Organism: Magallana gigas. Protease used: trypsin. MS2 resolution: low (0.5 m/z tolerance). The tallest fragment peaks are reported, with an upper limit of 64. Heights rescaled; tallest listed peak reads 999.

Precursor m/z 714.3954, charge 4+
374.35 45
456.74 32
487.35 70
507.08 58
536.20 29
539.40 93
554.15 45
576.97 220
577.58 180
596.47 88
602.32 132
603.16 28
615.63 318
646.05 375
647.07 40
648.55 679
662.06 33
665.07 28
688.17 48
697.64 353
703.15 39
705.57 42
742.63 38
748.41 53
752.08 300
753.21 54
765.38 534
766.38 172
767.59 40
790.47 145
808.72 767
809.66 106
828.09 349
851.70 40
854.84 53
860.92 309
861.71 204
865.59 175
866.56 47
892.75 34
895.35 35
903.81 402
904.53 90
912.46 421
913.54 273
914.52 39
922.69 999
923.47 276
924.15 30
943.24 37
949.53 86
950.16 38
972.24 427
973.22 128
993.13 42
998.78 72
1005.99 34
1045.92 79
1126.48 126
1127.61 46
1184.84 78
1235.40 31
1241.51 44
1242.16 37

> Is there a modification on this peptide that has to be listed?
No, nothing to report.

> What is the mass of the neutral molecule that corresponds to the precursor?
2853.552 Da, which is the difference m/z − 1.00728 multiplied by 4.

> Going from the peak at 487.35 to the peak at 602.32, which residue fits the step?
Between the peaks lies a gap of 114.97, matching aspartate (D), for which the residue mass is 115.03.

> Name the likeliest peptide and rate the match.
LSDDKVVHVVVVPDLLDVFYDLVQK (confidence 99%)

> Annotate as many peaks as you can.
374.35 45 y3
456.74 32 y7++
487.35 70 y4
507.08 58 unassigned
536.20 29 unassigned
539.40 93 b15+++
554.15 45 unassigned
576.97 220 b16+++
577.58 180 unassigned
596.47 88 b11++
602.32 132 y5
603.16 28 y5 iso1
615.63 318 b17+++
646.05 375 b12++
647.07 40 unassigned
648.55 679 b18+++
662.06 33 unassigned
665.07 28 unassigned
688.17 48 unassigned
697.64 353 b19+++
703.15 39 unassigned
705.57 42 unassigned
742.63 38 unassigned
748.41 53 y6-NH3
752.08 300 b14++
753.21 54 unassigned
765.38 534 y6
766.38 172 y6 iso1
767.59 40 unassigned
790.47 145 b21+++
808.72 767 b15++
809.66 106 unassigned
828.09 349 b22+++
851.70 40 unassigned
854.84 53 unassigned
860.92 309 b23+++
861.71 204 unassigned
865.59 175 unassigned
866.56 47 unassigned
892.75 34 unassigned
895.35 35 unassigned
903.81 402 b24+++
904.53 90 unassigned
912.46 421 y7
913.54 273 y7 iso1
914.52 39 unassigned
922.69 999 b17++
923.47 276 unassigned
924.15 30 unassigned
943.24 37 unassigned
949.53 86 unassigned
950.16 38 unassigned
972.24 427 b18++
973.22 128 unassigned
993.13 42 unassigned
998.78 72 unassigned
1005.99 34 unassigned
1045.92 79 unassigned
1126.48 126 y9
1127.61 46 y9 iso1
1184.84 78 b21++
1235.40 31 unassigned
1241.51 44 unassigned
1242.16 37 unassigned

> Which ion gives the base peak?
Ion b17++ is the peak at m/z 922.69: the first 17 residues (LSDDKVVHVVVVPDLLD), charge 2+.